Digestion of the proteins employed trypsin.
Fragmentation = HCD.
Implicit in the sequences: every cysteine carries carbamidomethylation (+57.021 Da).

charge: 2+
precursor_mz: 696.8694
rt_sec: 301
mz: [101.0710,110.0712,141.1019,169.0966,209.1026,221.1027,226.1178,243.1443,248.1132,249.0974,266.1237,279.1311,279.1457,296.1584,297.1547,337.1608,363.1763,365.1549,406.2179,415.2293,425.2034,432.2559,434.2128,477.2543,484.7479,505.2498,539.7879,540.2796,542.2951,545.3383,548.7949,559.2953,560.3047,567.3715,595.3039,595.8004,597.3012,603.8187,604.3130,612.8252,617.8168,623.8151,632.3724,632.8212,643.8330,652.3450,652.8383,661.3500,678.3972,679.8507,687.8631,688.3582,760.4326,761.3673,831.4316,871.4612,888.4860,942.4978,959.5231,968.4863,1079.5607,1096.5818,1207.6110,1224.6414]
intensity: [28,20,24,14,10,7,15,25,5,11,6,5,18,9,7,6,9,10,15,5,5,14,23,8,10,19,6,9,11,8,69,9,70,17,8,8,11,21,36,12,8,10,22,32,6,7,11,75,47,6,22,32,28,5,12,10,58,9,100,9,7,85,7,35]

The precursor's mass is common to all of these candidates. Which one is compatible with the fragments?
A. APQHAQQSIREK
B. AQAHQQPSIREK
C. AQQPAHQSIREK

Answer: A, APQHAQQSIREK. Matched b and y ions by option: 18 for A, 7 for B and 8 for C.

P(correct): 0.99
Peak identities: 432.2559 = y3; 545.3383 = y4; 632.3724 = y5; 760.4326 = y6; 888.4860 = y7; 959.5231 = y8; 1096.5818 = y9; 548.7949 = y9++; 1224.6414 = y10; 612.8252 = y10++; 661.3500 = y11++; 169.0966 = b2; 297.1547 = b3; 434.2128 = b4; 505.2498 = b5; 761.3673 = b7; 559.2953 = b10++; 623.8151 = b11++; 415.2293 = y3-NH3; 871.4612 = y7-NH3; 942.4978 = y8-NH3; 1079.5607 = y9-NH3; 539.7879 = y9-H2O++; 540.2796 = y9-NH3++; 1207.6110 = y10-NH3; 603.8187 = y10-H2O++; 604.3130 = y10-NH3++; 652.3450 = y11-H2O++; 652.8383 = y11-NH3++; 279.1457 = b3-H2O; 141.1019 = a2; 406.2179 = a4; 477.2543 = a5; 687.8631 = precursor-H2O++; 688.3582 = precursor-NH3++; 209.1026 = internal HA; 226.1178 = internal PQ; 266.1237 = internal QH; 337.1608 = internal QHA; 363.1763 = internal PQH; 101.0710 = Imm-Q; 110.0712 = Imm-H